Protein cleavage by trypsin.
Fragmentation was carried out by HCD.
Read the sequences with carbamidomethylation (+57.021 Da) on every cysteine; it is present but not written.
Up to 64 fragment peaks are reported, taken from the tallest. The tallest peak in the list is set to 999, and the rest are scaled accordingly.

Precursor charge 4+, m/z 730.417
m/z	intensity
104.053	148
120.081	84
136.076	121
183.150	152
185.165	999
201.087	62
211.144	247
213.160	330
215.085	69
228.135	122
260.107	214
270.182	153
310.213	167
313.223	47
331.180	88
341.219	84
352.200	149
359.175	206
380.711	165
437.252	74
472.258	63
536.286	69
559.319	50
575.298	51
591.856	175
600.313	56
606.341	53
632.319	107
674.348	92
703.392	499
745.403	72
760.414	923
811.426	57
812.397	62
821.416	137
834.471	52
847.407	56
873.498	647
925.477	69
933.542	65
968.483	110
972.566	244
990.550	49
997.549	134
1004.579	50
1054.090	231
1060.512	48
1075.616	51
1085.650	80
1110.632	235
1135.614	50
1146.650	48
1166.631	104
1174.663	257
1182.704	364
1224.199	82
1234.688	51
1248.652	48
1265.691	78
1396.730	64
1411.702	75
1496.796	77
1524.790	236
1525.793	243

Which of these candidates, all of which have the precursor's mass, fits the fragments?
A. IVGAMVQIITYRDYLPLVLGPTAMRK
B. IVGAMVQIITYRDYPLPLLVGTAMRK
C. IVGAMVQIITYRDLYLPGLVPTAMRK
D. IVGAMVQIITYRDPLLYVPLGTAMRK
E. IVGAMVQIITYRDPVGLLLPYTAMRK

A, i.e. IVGAMVQIITYRDYLPLVLGPTAMRK.

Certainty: high, 99%
Interpreted peaks:
- 104.053: immonium M
- 136.076: immonium Y
- 183.150: internal LP-CO
- 185.165: a2
- 211.144: internal LP
- 213.160: b2
- 228.135: internal VQ
- 260.107: internal GAM
- 270.182: b3
- 310.213: internal PLV
- 313.223: a4
- 341.219: b4
- 352.200: y6²⁺
- 359.175: internal MVQ
- 380.711: y7²⁺
- 437.252: y8²⁺
- 472.258: b5
- 591.856: y11²⁺
- 606.341: y5
- 703.392: y6
- 760.414: y7
- 873.498: y8
- 972.566: y9
- 997.549: y17²⁺
- 1054.090: y18²⁺
- 1085.650: y10
- 1110.632: y19²⁺
- 1174.663: y20²⁺
- 1182.704: y11
- 1224.199: y21²⁺
- 1234.688: b23-NH3²⁺